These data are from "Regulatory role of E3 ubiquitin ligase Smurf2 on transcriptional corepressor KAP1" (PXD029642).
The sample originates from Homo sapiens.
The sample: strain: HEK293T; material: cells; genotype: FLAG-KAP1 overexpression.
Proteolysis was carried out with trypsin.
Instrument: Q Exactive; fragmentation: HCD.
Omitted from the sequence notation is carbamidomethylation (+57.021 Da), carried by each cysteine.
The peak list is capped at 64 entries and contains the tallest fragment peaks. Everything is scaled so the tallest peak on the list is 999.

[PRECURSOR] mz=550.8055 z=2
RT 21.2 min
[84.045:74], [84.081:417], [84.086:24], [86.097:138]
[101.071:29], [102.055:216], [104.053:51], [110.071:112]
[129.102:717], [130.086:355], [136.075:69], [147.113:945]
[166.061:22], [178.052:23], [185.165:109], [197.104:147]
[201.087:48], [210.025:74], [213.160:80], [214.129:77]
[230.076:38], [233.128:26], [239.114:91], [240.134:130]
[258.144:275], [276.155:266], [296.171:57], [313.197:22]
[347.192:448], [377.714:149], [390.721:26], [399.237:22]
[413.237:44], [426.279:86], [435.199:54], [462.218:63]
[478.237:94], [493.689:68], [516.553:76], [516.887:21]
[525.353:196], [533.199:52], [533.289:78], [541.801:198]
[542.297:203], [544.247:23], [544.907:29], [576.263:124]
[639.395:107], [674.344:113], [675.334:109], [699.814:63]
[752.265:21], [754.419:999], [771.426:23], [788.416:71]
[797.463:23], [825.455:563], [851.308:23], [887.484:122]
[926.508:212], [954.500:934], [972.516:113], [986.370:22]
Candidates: {"GRVLVNDAQ(deam)K": "99%"}
Modifications: deamidation on Q9 | Calculated monoisotopic mass: 1099.5986 Da | Explained intensity: 82% | Bond coverage: 8 of 9 | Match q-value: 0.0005 | Protein match: Transcription intermediary factor 1-beta (TRIM28, Q13263) | Measured neutral mass: 1099.596 Da
Annotated peaks: y(1) (147.113), y(2) (276.155), y(3) (347.192), y(4) (462.218), y(5) (576.263), y(6) (675.334), y(7) (788.416), y(8) (887.484), b(2) (214.129), b(3) (313.197), b(4) (426.279), b(5) (525.353), b(6) (639.395), b(7) (754.419), b(7)^2 (377.714), b(8) (825.455), b(8)^2 (413.237), b(9) (954.500), y(1)-18 (129.102), y(1)-17 (130.086), y(2)-18 (258.144), b(2)-17 (197.104), b(3)-17 (296.171), a(8) (797.463), a(9) (926.508), parent-18^2 (541.801), parent-17^2 (542.297), internal-VL-28 (185.165), internal-AQ(deam) (201.087), internal-VL (213.160), internal-ND (230.076), Imm-K-17 (84.081), Imm-L/I (86.097)